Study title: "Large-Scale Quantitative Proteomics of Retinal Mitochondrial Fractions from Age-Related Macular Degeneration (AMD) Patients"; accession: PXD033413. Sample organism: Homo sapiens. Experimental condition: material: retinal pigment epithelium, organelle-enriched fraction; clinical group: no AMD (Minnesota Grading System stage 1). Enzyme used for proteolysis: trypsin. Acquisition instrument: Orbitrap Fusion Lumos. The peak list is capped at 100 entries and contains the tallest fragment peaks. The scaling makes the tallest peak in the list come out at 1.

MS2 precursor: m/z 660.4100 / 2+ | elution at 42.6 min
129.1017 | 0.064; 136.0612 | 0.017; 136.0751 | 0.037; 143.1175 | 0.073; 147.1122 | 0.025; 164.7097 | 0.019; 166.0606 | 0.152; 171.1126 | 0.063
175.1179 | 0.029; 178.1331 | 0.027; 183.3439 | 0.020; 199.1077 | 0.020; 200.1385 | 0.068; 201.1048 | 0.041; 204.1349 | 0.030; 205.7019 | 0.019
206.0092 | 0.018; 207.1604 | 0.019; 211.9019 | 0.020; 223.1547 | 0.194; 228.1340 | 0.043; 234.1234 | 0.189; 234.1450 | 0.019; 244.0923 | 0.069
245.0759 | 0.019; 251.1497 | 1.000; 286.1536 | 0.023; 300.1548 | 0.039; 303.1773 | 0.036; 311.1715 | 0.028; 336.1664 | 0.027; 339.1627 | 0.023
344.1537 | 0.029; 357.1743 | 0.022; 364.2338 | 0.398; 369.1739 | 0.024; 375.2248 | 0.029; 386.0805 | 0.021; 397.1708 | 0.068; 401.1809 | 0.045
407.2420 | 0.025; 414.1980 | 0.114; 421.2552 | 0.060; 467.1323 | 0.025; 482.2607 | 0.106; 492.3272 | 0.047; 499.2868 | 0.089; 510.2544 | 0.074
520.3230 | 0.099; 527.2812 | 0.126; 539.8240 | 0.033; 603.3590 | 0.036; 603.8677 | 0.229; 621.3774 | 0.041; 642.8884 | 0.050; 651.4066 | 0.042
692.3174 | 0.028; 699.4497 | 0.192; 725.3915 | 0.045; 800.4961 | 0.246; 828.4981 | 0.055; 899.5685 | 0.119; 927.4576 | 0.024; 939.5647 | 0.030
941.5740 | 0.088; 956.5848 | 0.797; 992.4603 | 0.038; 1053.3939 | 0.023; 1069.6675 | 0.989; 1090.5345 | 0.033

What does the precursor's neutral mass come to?
Taking the proton mass 1.00728 off the m/z and then multiplying by 2 gives 1318.805 Da.

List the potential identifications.
LHLGVTPSVIRK, secure

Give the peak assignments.
129.1017: y1-H2O
143.1175: internal LG-CO
147.1122: y1
171.1126: internal LG
199.1077: internal TP
223.1547: a2
251.1497: b2
364.2338: b3
407.2420: internal HLGV
421.2552: b4
492.3272: a5
520.3230: b5
603.3590: b6-H2O
603.8677: y11++
651.4066: parent-H2O++
699.4497: y6
800.4961: y7
899.5685: y8
939.5647: y9-NH3
956.5848: y9
1069.6675: y10

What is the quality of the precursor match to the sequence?
The theoretical value, m/z 660.4115, yields a relative error of -2.3 ppm.

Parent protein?
Tripeptidyl-peptidase 1 (TPP1, O14773), residues 196 to 207.

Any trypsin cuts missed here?
1, on the C-terminal side of R11.